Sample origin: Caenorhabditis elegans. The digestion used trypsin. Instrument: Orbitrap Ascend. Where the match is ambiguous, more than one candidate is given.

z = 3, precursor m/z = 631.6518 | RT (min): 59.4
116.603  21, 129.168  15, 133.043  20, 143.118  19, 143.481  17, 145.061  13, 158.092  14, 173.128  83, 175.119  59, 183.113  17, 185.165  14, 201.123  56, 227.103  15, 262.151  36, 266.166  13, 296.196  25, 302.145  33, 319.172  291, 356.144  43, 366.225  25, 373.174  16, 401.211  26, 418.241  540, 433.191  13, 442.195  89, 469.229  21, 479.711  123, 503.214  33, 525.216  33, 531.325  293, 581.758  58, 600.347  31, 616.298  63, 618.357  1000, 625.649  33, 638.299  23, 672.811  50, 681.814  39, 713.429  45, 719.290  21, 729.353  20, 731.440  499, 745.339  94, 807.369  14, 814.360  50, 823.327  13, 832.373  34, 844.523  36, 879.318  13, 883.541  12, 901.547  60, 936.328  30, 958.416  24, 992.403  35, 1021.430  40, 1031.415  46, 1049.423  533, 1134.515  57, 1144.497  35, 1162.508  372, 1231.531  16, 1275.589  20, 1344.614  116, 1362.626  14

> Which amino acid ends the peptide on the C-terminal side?
The residue is arginine (R).

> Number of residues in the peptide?
17 residues in total.

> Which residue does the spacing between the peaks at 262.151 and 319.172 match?
The difference is 57.021, which corresponds to glycine (G), residue mass 57.021.

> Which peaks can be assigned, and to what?
175.119 [y1], 262.151 [y2], 319.172 [y3], 418.241 [y4], 531.325 [y5], 266.166 [y5 2+], 618.357 [y6], 731.440 [y7], 366.225 [y7 2+], 844.523 [y8], 901.547 [y9], 469.229 [b4], 616.298 [b5], 745.339 [b6], 832.373 [b7], 992.403 [b8], 1049.423 [b9], 1162.508 [b10], 1275.589 [b11], 1362.626 [b12], 158.092 [y1-NH3], 302.145 [y3-NH3], 401.211 [y4-NH3], 600.347 [y6-H2O], 713.429 [y7-H2O], 883.541 [y9-H2O], 814.360 [b7-H2O], 1031.415 [b9-H2O], 1144.497 [b10-H2O], 1344.614 [b12-H2O], 1021.430 [a9], 1134.515 [a10], 625.649 [precursor-H2O 3+], 145.061 [int GS], 173.128 [int LS-CO], 183.113 [int LS-H2O], 201.123 [int LS], 227.103 [int PE], 356.144 [int PEE], 503.214 [int PEEF], 719.290 [int PEEFES], 133.043 [imm C(cam)]

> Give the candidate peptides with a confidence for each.
IPEEFESC(+57.02)GLLSIVGSR
Confidence in the match: near certain
Close rivals: none

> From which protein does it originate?
Condensin complex subunit 1 (dpy-28, Q9U2M1), residues 461 to 477.

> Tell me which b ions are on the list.
b4, b5, b6, b7, b8, b9, b10, b11 and b12.

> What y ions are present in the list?
y1, y2, y3, y4, y5, y6, y7, y8 and y9.

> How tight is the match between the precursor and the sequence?
That is an error of -0.7 ppm, since the calculated m/z is 631.6523.